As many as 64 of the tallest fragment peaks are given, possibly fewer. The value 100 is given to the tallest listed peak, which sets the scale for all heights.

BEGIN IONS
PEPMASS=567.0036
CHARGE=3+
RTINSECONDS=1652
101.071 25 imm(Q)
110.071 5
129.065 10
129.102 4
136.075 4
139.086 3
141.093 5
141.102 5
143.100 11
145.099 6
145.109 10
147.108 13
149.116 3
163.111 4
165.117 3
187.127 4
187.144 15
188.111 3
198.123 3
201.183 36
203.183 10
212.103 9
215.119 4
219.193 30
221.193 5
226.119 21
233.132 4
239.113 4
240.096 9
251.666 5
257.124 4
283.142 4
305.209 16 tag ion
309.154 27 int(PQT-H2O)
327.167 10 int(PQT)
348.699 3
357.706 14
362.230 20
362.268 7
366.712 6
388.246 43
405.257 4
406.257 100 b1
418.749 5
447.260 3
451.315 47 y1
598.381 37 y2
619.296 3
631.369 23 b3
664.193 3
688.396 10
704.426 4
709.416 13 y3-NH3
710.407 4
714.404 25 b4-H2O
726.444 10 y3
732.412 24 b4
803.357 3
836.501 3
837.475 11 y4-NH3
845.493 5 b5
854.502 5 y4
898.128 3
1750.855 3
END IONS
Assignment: (itraq8)-TPQTIQQFK(itraq8)
Confidence: 99%
PTMs: an iTRAQ 8-plex tag on the N-terminus and an iTRAQ 8-plex tag on K9
Precursor error: -2.1 ppm
Share of listed intensity explained: 49%
Cleavages seen: 7 of 8
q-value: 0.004

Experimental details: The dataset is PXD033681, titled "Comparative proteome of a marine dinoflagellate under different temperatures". Sample from Prorocentrum donghaiense. Conditions of this sample: material: cells; medium: K medium in filtered seawater (30 psu); itraq mix: 19, 22, 25 and 28 °C, two biological replicates each. Digestion of the proteins employed trypsin. The peptide ions were fragmented by HCD; the mass spectrometer was Q Exactive.